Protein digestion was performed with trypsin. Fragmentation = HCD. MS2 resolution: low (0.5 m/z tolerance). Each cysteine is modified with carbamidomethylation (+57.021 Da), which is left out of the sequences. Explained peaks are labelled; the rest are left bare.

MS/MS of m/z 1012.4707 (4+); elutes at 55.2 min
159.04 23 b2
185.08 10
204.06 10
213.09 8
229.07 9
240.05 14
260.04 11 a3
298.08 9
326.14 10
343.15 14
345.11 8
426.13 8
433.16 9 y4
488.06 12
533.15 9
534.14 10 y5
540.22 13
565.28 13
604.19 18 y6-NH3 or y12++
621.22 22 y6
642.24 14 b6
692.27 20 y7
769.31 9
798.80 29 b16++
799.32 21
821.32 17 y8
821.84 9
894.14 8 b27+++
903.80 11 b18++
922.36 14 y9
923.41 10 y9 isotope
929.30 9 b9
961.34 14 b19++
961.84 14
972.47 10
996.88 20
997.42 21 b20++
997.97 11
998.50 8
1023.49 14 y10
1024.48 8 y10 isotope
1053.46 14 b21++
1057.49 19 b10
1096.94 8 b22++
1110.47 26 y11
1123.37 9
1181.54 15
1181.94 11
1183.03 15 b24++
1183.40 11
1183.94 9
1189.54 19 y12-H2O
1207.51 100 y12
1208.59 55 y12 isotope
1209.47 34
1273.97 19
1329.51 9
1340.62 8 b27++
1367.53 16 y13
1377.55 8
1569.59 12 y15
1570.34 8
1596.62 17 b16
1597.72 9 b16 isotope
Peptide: ASEKPEASEKPAGAQDPIDALSGDLDSCPSTTEASTNTAK
Match probability: 0.99
Modified residues: only the fixed ones; Formula: C165H268N46O70S; Monoisotopic mass: 4045.8546 Da; Cleavages seen: 22 of 39